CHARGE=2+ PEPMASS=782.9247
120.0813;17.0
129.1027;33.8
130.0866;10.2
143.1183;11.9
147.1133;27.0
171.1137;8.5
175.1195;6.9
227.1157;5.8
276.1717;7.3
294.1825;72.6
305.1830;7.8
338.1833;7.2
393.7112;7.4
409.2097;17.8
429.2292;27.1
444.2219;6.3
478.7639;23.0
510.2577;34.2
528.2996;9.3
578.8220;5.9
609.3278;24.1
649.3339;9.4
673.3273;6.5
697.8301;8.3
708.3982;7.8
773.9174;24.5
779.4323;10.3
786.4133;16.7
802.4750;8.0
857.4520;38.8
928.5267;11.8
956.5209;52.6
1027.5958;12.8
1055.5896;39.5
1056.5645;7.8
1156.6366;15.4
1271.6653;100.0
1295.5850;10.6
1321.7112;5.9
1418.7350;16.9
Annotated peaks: 1271.67 (b13) | 294.18 (y2) | 956.52 (b10) | 1055.59 (b11) | 857.45 (b9) | 510.26 (y4) | 129.10 (y1-H2O) | 429.23 (b9 2+) | 147.11 (y1) | 773.92 (p-H2O 2+) | 609.33 (y5) | 478.76 (b10 2+) | 409.21 (y3) | 120.08 (immonium F) | 1418.74 (b14) | 786.41 (b8) | 1156.64 (b12) | 1027.60 (a11) | 143.12 (internal AV-CO) | 928.53 (a10) | 779.43 (y7) | 130.09 (y1-NH3) | 528.30 (b11 2+) | 171.11 (internal AV) | 708.40 (y6) | 393.71 (b8 2+) | 276.17 (y2-H2O) | 673.33 (b7) | 444.22 (b4) | 1321.71 (y13) | 578.82 (b12 2+) | 227.12 (b2-NH3)
Peptide matches:
  SRAEAASIAVVTDFK: 0.99
PTMs: none | Formula: C68H113N19O23 | Mass error: +5.9 ppm | Bonds covered: 10 of 14 | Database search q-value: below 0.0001 | From protein: Large ribosomal subunit protein uL10 (rplJ, Q727C9) | Species: Nitratidesulfovibrio vulgaris | Stretches of unproven order: S1-R2, A3-E4, A5-S7

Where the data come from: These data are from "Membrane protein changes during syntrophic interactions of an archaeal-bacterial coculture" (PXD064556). The study covers Nitratidesulfovibrio vulgaris str. Hildenborough and Methanococcus maripaludis S2. Sample details: material: whole cells; medium: CCMA medium, anaerobic, 37 °C; time: stationary phase. Protein digestion was performed with trypsin. Mass spectrometer Orbitrap Exploris 480, fragmentation HCD.